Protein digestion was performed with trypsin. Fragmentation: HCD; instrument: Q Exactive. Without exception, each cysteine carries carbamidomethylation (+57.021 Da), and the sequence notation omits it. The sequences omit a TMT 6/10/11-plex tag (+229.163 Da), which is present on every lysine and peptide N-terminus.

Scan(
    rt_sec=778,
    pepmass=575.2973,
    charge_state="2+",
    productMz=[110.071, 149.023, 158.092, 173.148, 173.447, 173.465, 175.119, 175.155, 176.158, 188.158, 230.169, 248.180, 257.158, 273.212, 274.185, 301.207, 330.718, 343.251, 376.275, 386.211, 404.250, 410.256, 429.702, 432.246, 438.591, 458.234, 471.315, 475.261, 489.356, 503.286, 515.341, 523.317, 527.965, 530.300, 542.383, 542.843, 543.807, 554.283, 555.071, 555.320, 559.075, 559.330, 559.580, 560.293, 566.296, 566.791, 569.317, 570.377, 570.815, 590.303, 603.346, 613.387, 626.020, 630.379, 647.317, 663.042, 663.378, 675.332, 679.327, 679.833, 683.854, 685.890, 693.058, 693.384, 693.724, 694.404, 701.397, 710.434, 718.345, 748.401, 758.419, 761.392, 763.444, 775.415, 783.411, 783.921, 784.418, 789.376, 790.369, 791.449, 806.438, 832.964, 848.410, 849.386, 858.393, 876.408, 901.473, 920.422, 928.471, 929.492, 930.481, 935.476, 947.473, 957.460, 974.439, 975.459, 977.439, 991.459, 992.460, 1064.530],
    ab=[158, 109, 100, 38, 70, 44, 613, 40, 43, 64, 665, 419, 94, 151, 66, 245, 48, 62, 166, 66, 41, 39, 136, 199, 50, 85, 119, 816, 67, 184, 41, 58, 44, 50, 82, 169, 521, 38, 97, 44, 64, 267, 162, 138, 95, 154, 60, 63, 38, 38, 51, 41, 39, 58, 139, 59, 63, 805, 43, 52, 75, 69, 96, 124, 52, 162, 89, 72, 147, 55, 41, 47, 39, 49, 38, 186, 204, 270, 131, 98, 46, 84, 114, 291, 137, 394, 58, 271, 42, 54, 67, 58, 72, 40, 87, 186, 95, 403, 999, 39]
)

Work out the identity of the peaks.
y4 at 475.261; b5 at 675.332; intact tag at 230.169; y1 at 175.119; b7 at 876.408; y8 at 849.386; b6 at 789.376; b1 at 301.207; b2 at 432.246; b3 at 503.286; a1 at 273.212; y7 at 718.345; y6 at 647.317; b7-H2O at 858.393; a7 at 848.410; y1-NH3 at 158.092; precursor-H2O^2 at 566.296; y2-NH3 at 257.158; y4-NH3 at 458.234; y2 at 274.185; a2 at 404.250; b8-H2O at 957.460

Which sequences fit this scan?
{"AMAGDNSVR": "99%"}

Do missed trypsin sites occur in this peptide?
No.

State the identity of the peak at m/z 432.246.
m/z 432.246 is identified as b2, representing the first 2 residues (AM), charge 1+.